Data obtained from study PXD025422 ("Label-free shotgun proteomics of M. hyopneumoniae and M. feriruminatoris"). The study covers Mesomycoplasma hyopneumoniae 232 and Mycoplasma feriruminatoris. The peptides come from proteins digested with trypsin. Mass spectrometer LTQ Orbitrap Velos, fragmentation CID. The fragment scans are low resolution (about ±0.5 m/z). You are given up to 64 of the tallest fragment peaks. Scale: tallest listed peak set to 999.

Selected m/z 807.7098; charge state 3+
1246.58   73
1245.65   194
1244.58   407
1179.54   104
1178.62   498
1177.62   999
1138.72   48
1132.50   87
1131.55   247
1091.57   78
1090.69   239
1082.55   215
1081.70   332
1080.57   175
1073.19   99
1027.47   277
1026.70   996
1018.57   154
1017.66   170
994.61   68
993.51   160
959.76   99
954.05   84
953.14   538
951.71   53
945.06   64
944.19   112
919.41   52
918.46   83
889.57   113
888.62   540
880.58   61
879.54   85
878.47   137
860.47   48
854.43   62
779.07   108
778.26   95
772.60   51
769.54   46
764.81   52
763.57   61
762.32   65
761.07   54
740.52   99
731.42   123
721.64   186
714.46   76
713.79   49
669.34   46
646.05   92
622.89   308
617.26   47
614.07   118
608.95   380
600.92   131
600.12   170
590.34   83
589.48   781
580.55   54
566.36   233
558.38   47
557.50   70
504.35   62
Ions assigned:
y_4+ 504.35
y_5+ 617.26
y_6+ 731.42
y_7+ 878.47
y_8+ 993.51
y_9+ 1080.57
y_10+ 1177.62
y_10++ 589.48
y_11++ 646.05
y_13++ 778.26
y_15++ 888.62
y_16++ 953.14
y_17++ 1026.70
y_18++ 1090.69
b_10+ 1131.55
b_10++ 566.36
b_11+ 1244.58
b_11++ 622.89
b_14++ 772.60
b_17++ 959.76
b_19++ 1081.70
y_6-NH3+ 714.46
y_13-H2O++ 769.54
y_7+ isotope 879.54
y_8+ isotope 994.61
b_10+ isotope 1132.50
y_10+ isotope 1178.62
b_11+ isotope 1245.65
Match: AGLQFEGYENLPSDFNLEDLK with a sodium ion in place of a proton (+21.982 Da); the site is not settled
Certainty: 0.90